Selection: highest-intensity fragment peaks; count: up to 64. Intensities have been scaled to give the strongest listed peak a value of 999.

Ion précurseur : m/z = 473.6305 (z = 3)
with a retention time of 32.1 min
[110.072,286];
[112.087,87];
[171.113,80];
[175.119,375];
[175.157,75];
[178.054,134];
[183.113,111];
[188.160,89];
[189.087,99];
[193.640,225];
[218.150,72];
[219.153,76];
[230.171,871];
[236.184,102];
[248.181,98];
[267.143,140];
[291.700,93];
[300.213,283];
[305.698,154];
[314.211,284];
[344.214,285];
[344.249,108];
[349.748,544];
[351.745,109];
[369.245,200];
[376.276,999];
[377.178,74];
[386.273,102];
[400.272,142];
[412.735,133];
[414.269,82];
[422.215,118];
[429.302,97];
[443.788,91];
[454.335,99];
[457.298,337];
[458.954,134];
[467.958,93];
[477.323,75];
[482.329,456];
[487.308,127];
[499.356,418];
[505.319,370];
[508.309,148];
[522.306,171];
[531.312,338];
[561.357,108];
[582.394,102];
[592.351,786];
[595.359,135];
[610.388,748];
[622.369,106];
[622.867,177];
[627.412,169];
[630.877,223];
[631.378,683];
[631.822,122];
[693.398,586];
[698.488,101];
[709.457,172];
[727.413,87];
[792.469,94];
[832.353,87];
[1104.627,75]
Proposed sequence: [+229.1629]-RLQVTSEK[+229.1629]
Confidence in the match: almost certain
Mods: a TMT 6/10/11-plex tag on the N-terminus and a TMT 6/10/11-plex tag on K8; Formula: C56[13C]8H113N15[15N]2O18; Calculated monoisotopic mass: 1417.8659 Da; Error: +2.7 ppm; Explained intensity: 51%; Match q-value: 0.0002; Neutral mass: 1417.870 Da; Order not fixed by the main ion series: none
Identified fragments: 112.087 -> imm. R-NH3 | 189.087 -> internal TS | 193.640 -> b1^2+ | 230.171 -> whole tag | 305.698 -> b3-NH3^2+ | 314.211 -> b3^2+ | 376.276 -> y1 | 386.273 -> b1 | 414.269 -> b5^2+ | 467.958 -> p-NH3^3+ | 482.329 -> b2-NH3 | 487.308 -> y2-H2O | 499.356 -> b2 | 505.319 -> y2 | 508.309 -> y7-H2O^2+ | 522.306 -> b7^2+ | 592.351 -> y3 | 610.388 -> b3-NH3 | 627.412 -> b3 | 693.398 -> y4 | 709.457 -> b4-NH3 | 792.469 -> y5

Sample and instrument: Protease used: trypsin.